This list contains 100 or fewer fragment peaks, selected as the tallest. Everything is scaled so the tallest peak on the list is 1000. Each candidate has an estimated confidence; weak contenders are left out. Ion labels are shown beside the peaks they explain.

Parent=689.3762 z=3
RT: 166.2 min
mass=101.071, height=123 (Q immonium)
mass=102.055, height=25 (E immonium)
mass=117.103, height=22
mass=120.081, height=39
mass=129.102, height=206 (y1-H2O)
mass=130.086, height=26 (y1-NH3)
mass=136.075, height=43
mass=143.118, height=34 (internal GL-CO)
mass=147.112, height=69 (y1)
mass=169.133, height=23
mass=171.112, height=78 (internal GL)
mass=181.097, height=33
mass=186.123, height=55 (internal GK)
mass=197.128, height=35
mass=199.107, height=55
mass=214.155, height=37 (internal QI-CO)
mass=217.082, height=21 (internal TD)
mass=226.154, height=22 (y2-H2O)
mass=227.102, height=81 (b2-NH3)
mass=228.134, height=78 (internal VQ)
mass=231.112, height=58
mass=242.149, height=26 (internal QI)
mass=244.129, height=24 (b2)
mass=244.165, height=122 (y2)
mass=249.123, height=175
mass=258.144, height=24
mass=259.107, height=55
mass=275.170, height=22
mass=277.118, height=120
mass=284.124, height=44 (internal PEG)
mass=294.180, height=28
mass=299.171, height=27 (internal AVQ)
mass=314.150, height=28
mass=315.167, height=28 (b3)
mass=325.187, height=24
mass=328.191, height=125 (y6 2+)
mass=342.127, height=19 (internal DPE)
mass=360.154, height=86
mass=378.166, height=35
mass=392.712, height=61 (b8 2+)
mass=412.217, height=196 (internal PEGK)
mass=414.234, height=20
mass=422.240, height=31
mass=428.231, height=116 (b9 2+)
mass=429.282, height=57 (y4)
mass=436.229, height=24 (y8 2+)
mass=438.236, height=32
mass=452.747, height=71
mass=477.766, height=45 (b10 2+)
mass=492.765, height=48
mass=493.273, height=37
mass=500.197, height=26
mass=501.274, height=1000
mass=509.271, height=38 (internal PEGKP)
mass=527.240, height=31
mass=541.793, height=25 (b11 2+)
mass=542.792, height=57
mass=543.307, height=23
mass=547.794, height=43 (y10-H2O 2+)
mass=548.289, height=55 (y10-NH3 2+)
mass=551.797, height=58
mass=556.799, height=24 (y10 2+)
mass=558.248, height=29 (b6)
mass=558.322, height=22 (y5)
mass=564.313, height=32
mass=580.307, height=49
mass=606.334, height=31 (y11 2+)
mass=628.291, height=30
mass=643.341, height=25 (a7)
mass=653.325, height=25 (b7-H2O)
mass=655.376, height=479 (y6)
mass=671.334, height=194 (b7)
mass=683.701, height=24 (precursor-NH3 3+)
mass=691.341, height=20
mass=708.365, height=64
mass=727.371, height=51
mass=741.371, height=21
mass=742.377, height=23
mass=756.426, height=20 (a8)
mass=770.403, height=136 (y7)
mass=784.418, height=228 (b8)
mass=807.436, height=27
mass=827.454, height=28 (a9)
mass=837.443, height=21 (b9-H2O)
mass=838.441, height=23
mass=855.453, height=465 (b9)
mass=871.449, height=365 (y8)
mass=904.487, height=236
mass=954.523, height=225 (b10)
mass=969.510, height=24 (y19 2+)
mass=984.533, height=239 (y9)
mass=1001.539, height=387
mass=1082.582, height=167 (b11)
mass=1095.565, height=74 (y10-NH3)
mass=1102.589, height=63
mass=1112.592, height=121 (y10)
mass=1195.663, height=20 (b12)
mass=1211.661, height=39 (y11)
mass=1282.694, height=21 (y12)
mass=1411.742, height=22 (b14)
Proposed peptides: {"KDAGEGLLAVQITDPEGKPK": 0.99}
Calculated mass: 2065.1055 Da | Organism: Homo sapiens | Measured neutral mass: 2065.107 Da | Order not fixed by the main ion series: G4-G6, G17-K18

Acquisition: Organism(s): Homo sapiens. Conditions of this sample: fraction: 03. These are HCD spectra.